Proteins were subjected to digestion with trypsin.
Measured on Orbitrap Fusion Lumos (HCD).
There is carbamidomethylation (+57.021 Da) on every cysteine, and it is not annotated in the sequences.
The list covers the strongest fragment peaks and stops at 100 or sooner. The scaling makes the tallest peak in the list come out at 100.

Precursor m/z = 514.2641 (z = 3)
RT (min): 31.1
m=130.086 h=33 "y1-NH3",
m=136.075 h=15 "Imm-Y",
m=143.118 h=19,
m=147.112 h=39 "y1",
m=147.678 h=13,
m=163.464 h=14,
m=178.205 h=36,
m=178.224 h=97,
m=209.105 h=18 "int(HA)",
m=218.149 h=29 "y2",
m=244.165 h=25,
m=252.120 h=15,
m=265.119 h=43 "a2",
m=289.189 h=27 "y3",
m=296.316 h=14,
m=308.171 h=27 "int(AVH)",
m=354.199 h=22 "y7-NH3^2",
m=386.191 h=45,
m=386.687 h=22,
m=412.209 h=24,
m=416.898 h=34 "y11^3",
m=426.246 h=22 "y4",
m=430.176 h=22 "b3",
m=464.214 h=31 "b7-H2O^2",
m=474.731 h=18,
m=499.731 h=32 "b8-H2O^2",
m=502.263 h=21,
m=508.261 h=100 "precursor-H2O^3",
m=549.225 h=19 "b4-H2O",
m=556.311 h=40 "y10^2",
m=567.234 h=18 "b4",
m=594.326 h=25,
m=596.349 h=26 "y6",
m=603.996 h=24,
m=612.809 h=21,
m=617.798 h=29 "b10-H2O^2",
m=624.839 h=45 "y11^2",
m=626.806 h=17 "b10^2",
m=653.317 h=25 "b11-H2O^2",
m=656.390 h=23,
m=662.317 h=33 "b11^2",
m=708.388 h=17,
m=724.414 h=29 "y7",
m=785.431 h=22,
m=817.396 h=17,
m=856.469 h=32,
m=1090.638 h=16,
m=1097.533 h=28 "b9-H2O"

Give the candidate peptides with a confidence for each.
{"EYHHLHQAVHAAK": "high, 99%"}